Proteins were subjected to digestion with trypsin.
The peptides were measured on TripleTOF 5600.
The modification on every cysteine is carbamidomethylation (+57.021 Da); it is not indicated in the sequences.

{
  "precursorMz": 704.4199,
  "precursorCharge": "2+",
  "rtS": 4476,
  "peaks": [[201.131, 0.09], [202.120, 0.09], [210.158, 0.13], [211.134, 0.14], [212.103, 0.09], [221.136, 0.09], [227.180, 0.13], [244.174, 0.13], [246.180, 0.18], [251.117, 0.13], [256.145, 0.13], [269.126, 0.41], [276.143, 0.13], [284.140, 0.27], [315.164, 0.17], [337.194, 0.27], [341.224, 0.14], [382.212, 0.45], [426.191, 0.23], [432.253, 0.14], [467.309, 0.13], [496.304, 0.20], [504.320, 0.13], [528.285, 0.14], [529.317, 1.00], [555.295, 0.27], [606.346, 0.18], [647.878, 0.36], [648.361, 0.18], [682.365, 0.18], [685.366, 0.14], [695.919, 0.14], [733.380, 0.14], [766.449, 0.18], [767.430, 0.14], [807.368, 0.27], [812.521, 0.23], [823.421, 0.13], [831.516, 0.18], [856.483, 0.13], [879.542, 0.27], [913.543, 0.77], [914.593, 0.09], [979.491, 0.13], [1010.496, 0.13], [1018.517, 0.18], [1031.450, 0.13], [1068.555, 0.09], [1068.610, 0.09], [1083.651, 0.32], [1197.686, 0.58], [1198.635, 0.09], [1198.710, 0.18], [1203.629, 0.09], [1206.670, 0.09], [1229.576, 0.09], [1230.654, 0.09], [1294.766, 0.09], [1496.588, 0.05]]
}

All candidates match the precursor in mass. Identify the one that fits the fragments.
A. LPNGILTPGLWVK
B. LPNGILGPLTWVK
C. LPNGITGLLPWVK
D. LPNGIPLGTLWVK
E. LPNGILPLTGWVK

Pick C, LPNGITGLLPWVK.

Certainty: very high, 99%
Fragment matches: 246.180 is y2, 269.126 is int(PNG), 382.212 is b4, 432.253 is y3, 529.317 is y4, 647.878 is y12^2+, 695.919 is p-NH3^2+, 766.449 is b8, 879.542 is b9, 913.543 is y8, 1083.651 is y10, 1197.686 is y11, 1294.766 is y12